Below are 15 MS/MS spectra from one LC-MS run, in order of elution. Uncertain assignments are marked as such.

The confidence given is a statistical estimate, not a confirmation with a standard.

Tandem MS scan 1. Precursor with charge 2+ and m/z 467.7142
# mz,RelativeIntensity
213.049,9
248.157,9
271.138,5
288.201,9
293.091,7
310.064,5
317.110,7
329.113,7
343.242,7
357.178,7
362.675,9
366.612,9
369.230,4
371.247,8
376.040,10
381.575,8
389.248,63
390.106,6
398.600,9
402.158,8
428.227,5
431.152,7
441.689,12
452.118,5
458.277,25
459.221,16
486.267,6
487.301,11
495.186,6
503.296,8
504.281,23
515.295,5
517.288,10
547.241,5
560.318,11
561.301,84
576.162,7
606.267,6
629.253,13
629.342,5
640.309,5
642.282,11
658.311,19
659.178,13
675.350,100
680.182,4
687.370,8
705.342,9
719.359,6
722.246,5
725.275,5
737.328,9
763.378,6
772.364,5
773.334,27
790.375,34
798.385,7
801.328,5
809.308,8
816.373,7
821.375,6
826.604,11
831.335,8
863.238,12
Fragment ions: y2 +IR 288.201, y3 +T 389.248, y4 +N[Deamidated] 504.281, y5 +G 561.301, y6 +N 675.350, y7 +D 790.375, b5 431.152, y3-H2O 371.247, y4-H2O 486.267, y6-NH3 658.311, y7-H2O 772.364, y7-NH3 773.334, internal-SDN 317.110
Candidates, best first:
1. GSDNGN[Deamidated]TIR | 95%
Modifications: deamidation on N6
Theoretical neutral mass: 933.4152 Da
Matched intensity: 49%

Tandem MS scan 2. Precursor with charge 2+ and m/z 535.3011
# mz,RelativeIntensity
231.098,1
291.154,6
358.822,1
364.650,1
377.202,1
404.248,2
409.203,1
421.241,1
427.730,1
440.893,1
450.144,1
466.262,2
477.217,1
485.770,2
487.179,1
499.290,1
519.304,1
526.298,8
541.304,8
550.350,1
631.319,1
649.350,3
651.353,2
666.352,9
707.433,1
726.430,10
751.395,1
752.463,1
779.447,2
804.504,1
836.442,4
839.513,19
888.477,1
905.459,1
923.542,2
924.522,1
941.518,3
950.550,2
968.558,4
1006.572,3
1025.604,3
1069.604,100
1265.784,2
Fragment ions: y4 404.248, y5 +H 541.304, y6 +K[Carbamidomethyl] 726.430, y7 +I 839.513, y8 +E 968.558, b2 +TE 231.098, b5 +IK[Carbamidomethyl]H 666.352, b6 +I 779.447, y8-H2O 950.550, p-H2O(2+) 526.298, p 1069.604
Candidates, best first:
1. TEIK[Carbamidomethyl]HIGSK | 75%

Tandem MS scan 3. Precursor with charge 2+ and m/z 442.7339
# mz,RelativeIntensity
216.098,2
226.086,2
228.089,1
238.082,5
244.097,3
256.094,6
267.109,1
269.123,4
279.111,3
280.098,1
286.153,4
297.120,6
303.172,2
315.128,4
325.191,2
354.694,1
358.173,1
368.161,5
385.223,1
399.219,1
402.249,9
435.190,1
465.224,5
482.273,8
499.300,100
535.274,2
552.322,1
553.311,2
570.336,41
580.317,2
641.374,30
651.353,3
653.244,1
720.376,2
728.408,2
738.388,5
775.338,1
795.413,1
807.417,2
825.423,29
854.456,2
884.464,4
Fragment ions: y2 +QR 303.172, y3 +V 402.249, y4 +P 499.300, y5 +A 570.336, y6 +A 641.374, y7 +S 728.408, y8(2+) +S[Dehydrated] 399.219, b3 +SS[Dehydrated]S 244.097, b4 +A 315.128, y2-NH3 286.153, y3-NH3 385.223, y4-NH3 482.273, y5-NH3 553.311, b3-H2O 226.086, b4-H2O 297.120, b5-H2O 368.161, a3 216.098, p 884.464
Candidates, best first:
1. SS[Dehydrated]SAAPVQR | 70%
2. S[Dehydrated]SSAAPVQR | 15%
These differ only in where the modification sits.

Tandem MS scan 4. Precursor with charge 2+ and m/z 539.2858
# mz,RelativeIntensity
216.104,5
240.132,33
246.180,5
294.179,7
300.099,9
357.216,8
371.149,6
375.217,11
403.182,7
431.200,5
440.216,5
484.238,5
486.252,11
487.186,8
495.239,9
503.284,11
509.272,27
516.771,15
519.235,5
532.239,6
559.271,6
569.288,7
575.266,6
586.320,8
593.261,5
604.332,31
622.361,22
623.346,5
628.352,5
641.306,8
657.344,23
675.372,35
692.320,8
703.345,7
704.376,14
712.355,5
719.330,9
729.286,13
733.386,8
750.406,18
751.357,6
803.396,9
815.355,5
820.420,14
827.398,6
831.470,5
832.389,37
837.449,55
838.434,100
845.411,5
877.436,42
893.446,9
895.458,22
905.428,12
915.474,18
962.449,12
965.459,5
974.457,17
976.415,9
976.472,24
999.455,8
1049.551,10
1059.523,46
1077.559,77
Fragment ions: y2 +VK 246.180, y4 +QE 503.284, y5 +T 604.332, y6 +A 675.372, y7 +Y 838.434, y8 +G 895.458, b3 +S[Dehydrated]LG 240.132, b7 703.345, b8 +E 832.389, y3-H2O 357.216, y4-NH3 486.252, y5-H2O 586.320, y7-H2O 820.420, y8-H2O 877.436, b8-NH3 815.355, p 1077.559
Candidates, best first:
1. S[Dehydrated]LGYATQEVK | 85%
Modifications: dehydration on S1
Theoretical neutral mass: 1076.5502 Da
Matched intensity: 45%

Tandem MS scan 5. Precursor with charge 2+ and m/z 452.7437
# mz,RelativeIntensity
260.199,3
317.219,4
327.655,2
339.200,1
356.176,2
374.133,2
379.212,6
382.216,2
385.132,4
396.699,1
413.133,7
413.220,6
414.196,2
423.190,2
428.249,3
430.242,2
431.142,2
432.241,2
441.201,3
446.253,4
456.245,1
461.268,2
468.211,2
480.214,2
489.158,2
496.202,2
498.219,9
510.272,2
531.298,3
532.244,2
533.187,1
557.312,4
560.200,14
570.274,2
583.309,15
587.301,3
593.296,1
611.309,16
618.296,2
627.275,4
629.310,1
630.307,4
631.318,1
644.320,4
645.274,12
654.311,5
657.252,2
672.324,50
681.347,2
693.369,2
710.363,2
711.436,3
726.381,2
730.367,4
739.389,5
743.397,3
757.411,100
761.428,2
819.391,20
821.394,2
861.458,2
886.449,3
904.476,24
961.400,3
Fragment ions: y2 +IK 260.199, y3 +G 317.219, y4 +E 446.253, y6 +S[Dehydrated]E 644.320, y7 +L 757.411, y7(2+) 379.212, y4-H2O 428.249, y7-H2O 739.389, b6-H2O 627.275, p 904.476, internal-LS[Dehydrated]EE 441.201
Candidates, best first:
1. FLS[Dehydrated]EEGIK | 50%
2. FLSE[Dehydrated]EGIK | 35%
These differ only in where the modification sits.

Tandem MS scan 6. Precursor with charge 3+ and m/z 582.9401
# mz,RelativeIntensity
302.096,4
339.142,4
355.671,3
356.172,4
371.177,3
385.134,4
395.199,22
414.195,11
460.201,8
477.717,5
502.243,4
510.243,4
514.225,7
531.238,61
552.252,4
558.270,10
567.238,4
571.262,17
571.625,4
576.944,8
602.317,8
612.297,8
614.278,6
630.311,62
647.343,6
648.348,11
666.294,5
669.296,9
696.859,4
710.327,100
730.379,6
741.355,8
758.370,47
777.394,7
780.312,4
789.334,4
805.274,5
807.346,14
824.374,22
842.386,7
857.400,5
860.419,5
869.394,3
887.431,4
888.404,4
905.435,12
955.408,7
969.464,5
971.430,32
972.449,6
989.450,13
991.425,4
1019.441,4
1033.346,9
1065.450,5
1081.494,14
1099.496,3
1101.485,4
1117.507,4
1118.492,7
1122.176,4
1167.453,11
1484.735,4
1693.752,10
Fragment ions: y3 +GYR 395.199, y4 +Y 558.270, y7 +NST[Dehydrated] 842.386, y8 +F 989.450, y9 +Q 1117.507, b4 460.201, b5 +A 531.238, b6 +V 630.311, b7 +Q 758.370, b8 +F 905.435, b9(2+) +N 510.243, y6-H2O 710.327, y6-H2O(2+) 355.671, y7-H2O 824.374, y8-H2O 971.430, y9-H2O 1099.496, b6-H2O 612.297, b7-NH3(2+) 371.177, b8-H2O 887.431, b8-NH3 888.404, a6 602.317, p-H2O(3+) 576.944, internal-DDA 302.096
Candidates, best first:
1. KTDDAVQFNST[Dehydrated]YGYR | 50%
2. KTDDAVQFNS[Dehydrated]TYGYR | 40%
These differ only in where the modification sits.

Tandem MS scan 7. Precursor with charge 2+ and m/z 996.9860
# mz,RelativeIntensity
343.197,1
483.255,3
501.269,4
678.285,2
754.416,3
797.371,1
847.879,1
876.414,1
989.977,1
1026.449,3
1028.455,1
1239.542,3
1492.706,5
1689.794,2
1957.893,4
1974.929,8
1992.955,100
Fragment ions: y9 1026.449, y11 +NV 1239.542, y14 +PGV 1492.706, y15(2+) +T 797.371, y17(2+) +GT 876.414, b5 501.269, b8 +PGV 754.416, b5-H2O 483.255, p 1992.955
Candidates, best first:
1. LQGTTPGVNVSFNSGNMNR | 90%
Modifications: none
Theoretical neutral mass: 1991.9483 Da
Matched intensity: 86%
Peptide ends: one end was not made by the enzyme

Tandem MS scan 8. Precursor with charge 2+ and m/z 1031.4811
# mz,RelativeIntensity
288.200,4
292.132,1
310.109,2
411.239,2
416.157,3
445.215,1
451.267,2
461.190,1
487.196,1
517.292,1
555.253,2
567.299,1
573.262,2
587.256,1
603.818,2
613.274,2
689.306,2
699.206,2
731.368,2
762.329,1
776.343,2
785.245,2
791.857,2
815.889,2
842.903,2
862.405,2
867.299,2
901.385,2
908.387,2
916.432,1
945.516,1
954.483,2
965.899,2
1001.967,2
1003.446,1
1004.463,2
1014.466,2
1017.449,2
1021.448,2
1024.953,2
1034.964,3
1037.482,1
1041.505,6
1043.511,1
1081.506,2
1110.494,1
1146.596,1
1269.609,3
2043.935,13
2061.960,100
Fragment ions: y2 +LR 288.200, y3 +Y 451.267, y7 954.483, y8 +S 1041.505, y10 +DI 1269.609, b9 908.387, b10 +I 1021.448, b10-H2O 1003.446, p 2061.960
Candidates, best first:
1. GYGTTGQQDISPQYDYLR | 90%
Modifications: none
Theoretical neutral mass: 2060.9439 Da
Matched intensity: 61%
Peptide ends: one end was not made by the enzyme

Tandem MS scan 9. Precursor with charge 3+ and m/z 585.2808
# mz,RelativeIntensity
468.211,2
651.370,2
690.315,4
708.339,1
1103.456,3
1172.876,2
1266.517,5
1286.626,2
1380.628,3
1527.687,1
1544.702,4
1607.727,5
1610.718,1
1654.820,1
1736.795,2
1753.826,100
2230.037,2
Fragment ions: y5 651.370, y10 1286.626, y11(2+) +E 708.339, b4 468.211, b9 1103.456, b10 +Y 1266.517, b11(2+) +L 690.315, b13 +LD 1607.727, p 1753.826
Candidates, best first:
1. QVE[Dehydrated]EGRDFC[Carbamidomethyl]YLLDK | 30%

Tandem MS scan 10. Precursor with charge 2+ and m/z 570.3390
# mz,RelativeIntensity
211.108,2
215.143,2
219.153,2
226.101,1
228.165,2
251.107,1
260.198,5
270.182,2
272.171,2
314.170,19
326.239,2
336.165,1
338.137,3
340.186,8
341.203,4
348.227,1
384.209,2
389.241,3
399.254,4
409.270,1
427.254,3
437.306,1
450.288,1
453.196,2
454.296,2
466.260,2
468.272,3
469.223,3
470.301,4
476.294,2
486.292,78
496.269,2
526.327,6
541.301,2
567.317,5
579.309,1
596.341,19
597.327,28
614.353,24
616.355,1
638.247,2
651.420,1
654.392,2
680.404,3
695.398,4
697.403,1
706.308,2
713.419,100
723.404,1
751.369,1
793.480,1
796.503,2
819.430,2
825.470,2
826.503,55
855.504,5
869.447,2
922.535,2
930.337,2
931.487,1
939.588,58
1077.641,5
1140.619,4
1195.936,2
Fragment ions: nothing assigned
Candidates, best first: unknown

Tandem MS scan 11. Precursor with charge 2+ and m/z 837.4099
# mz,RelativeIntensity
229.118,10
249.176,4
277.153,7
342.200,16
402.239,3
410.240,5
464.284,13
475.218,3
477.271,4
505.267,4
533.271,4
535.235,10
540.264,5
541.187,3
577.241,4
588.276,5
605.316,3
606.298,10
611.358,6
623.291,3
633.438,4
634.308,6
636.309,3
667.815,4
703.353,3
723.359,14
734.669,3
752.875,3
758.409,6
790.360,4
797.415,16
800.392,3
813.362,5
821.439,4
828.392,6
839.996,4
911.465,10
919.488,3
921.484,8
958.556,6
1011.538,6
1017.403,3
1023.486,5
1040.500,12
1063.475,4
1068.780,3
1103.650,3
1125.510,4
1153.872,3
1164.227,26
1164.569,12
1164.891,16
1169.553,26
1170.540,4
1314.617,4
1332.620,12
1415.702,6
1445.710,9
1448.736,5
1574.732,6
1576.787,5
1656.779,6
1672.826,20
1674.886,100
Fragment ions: y4 464.284, y5 +F 611.358, y7 +GE 797.415, y8 +N 911.465, y9 +E 1040.500, y10 +E 1169.553, y11 +Y 1332.620, y12 +L 1445.710, y12(2+) 723.359, y13 +E 1574.732, b2 +VE 229.118, b3 +L 342.200, b4 +Y 505.267, b5 +E 634.308, b9 1063.475, y9-NH3 1023.486, y11-H2O 1314.617, a4 477.271, p-H2O(2+) 828.392
Candidates, best first:
1. VELYEENGEFFLGK | 99%
Modifications: none
Theoretical neutral mass: 1672.7985 Da
Matched intensity: 34%
Peptide ends: one end was not made by the enzyme

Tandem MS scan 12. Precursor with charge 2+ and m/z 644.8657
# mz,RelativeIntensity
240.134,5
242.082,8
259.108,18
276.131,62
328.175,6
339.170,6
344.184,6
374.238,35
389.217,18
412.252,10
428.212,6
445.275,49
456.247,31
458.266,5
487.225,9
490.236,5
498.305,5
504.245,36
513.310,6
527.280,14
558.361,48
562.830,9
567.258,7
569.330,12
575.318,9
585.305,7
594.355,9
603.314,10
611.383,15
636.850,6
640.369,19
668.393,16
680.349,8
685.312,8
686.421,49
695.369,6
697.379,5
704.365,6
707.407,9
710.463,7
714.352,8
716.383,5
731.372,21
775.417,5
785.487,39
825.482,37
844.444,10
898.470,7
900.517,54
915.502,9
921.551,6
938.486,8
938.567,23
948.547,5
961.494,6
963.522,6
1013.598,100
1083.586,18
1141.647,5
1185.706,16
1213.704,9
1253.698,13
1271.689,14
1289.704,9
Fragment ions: y3 +K[Carbamidomethyl]IG 374.238, y4 +A 445.275, y5 +I 558.361, y6 +Q 686.421, y7 +V 785.487, y8 +D 900.517, y9 +L 1013.598, y10 +Q 1141.647, b2 +FQ 276.131, b3 +L 389.217, b4 +D 504.245, b5 +V 603.314, b6 +Q 731.372, b7 +I 844.444, b8 +A 915.502, b10 +K[Carbamidomethyl]I 1213.704, y9-H2O(2+) 498.305, y10-NH3(2+) 562.830, b2-NH3 259.108, b4-NH3 487.225, b5-H2O 585.305, b6-NH3 714.352, b8-NH3 898.470, b9-NH3 1083.586, a5 575.318, a10 1185.706, internal-VQIA 412.252, internal-QLDV 456.247
Candidates, best first:
1. FQLDVQIAK[Carbamidomethyl]IG | 75%

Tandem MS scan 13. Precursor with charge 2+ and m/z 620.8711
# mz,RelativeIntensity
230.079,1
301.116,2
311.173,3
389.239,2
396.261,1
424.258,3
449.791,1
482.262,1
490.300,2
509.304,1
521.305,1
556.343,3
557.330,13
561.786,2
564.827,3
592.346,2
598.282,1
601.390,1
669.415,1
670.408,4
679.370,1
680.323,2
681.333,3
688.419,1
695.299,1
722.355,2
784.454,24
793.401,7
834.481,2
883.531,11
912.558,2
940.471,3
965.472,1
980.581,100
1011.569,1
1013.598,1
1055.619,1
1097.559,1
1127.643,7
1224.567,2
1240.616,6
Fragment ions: y3 +LQ[Deamidated]K 389.239, y5 +PA 557.330, y6 +L 670.408, y7 +N 784.454, y8 +V 883.531, y9 +P 980.581, y10 +F 1127.643, b8-H2O 834.481, internal-PVN 311.173, internal-PVNL 424.258, internal-PVNLP 521.305, internal-PVNLPA 592.346
Candidates, best first:
1. IFPVNLPALQ[Deamidated]K | 95%
Modifications: deamidation on Q10
Theoretical neutral mass: 1239.7227 Da
Matched intensity: 75%

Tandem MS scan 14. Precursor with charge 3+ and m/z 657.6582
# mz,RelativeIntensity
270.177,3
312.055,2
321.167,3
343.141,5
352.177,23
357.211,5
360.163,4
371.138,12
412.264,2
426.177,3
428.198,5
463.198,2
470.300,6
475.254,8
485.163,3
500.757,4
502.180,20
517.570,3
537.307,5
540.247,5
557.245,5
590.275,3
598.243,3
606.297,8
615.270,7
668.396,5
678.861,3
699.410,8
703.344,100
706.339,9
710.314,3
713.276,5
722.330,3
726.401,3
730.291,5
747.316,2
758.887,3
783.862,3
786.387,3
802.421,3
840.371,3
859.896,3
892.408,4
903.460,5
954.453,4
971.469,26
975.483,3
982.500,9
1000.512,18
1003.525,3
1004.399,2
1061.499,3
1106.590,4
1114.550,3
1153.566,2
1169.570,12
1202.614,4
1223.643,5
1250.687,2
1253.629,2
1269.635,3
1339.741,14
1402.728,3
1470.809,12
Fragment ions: y4 475.254, y5 +M 606.297, y6 +P 703.344, y6(2+) 352.177, y7 +V 802.421, y8 +T 903.460, y9 +P 1000.512, y9(2+) 500.757, y12(2+) +DKI 678.861, b3 +C[Carbamidomethyl]N[Ammonia-loss]L 371.138, b4 +M 502.180, b5 +L 615.270, b6 +D 730.291, b8 +KI 971.469, b10 +PT 1169.570, y9-H2O 982.500, y13-H2O(2+) 726.401, b5-NH3 598.243, b7-H2O 840.371, b8-NH3 954.453, a3 343.141, internal-LDK 357.211, internal-PMAQ 428.198, internal-LDKI 470.300
Candidates, best first:
1. C[Carbamidomethyl]N[Ammonia-loss]LMLDKIPTVPMAQEK | 70%

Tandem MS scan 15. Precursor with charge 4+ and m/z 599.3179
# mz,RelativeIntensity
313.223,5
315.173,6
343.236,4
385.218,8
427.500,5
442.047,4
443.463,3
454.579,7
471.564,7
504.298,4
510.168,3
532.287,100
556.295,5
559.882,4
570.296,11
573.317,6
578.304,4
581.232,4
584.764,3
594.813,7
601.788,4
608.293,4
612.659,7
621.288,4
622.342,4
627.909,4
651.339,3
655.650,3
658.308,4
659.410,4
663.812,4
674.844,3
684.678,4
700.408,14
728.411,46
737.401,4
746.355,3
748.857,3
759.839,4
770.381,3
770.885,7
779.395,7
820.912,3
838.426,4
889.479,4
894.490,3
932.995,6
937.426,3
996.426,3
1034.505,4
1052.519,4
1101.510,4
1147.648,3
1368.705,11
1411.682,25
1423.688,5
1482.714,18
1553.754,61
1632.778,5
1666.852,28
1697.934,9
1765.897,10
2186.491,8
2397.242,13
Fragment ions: y3 +VPK 343.236, y5 +TE 573.317, y13 1411.682, y14 +A 1482.714, y15 +A 1553.754, y16 +L 1666.852, y17 +V 1765.897, b3 +RLD 385.218, b4 +F 532.287, b5(2+) +P 315.173, b6 +V 728.411, y5-NH3 556.295, a6 700.408, p-H2O(4+) 594.813
Candidates, best first:
1. RLDFPVLAAPAVTFGDITEVPK with a potassium ion in place of a proton (+37.956 Da) (unlocalised) | 40%

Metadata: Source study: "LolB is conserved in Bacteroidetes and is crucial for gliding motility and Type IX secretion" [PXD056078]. Organism: Flavobacterium johnsoniae. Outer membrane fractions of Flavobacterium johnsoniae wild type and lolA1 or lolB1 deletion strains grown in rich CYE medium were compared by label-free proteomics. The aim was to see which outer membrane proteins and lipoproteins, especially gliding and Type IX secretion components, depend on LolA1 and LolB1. Proteolysis was carried out with trypsin. Instrument = timsTOF Pro.